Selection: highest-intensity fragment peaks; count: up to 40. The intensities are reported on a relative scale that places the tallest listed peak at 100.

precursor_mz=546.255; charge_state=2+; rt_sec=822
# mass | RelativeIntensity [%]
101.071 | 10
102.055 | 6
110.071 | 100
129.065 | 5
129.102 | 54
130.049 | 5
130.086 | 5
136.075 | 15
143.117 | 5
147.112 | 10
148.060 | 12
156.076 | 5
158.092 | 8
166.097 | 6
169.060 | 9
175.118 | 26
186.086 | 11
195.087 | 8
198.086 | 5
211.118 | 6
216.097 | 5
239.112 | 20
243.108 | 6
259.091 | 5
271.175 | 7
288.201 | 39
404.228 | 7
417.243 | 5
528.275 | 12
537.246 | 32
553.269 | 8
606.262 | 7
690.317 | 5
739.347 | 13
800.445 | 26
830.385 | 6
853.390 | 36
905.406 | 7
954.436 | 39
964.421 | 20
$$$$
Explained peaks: 175.118 y1, 553.269 y4, 739.347 y5, 853.390 y6, 954.436 y7, 239.112 b2, 158.092 y1-NH3, 211.118 a2, 537.246 prec-H2O²⁺, 198.086 internal TN-H2O, 216.097 internal TN, 101.071 Q immonium, 110.071 H immonium, 136.075 Y immonium
Proposed sequence: HTNWSQYR
Confidence in the match: firm
Chemical formula: C48H66N16O14
Calculated mass: 1090.4944 Da
Explained intensity: 52%
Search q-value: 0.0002
Measured neutral mass: 1090.495 Da
Cleavage: one end was not made by the enzyme
Residues the ladder does not order: S5-Y7

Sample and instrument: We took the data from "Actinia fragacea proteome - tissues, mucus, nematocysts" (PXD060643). The sample analysed here came from Actinia fragacea. Sample conditions: extract: SDT buffer protein extract, trypsin digest. For digestion, trypsin was used. Mass spectrometer: Q Exactive HF.